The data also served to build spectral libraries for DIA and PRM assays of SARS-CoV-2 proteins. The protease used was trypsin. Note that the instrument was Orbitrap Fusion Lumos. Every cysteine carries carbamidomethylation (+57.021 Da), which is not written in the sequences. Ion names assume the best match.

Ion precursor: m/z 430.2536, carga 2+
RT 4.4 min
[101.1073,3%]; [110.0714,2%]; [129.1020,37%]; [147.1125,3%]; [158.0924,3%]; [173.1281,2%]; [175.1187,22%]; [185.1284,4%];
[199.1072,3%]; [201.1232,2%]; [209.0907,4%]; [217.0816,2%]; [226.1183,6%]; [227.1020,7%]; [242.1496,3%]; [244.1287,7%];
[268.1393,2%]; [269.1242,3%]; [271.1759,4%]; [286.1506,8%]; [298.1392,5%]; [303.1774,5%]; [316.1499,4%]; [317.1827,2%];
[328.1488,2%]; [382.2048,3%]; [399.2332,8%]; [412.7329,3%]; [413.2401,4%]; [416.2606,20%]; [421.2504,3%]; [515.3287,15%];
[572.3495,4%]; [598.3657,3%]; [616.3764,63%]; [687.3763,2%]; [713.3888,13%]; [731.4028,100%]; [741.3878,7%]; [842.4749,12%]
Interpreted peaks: 175.12 is y1+, 303.18 is y2+, 416.26 is y3+, 616.38 is y5+, 731.40 is y6+, 244.13 is b2+, 158.09 is y1-NH3+, 286.15 is y2-NH3+, 399.23 is y3-NH3+, 598.37 is y5-H2O+, 713.39 is y6-H2O+, 226.12 is b2-H2O+, 227.10 is b2-NH3+, 101.11 is a1+, 421.25 is precursor-H2O++, 173.13 is internal LS-CO, 201.12 is internal LS, 242.15 is internal LQ, 298.14 is internal DLS-H2O, 316.15 is internal DLS
Possible peptides:
  KDLSLQR - 99%
Precursor error: +0.4 ppm
Matched intensity: 71%
Measured neutral mass: 858.493 Da
Residues the ladder does not order: L3-S4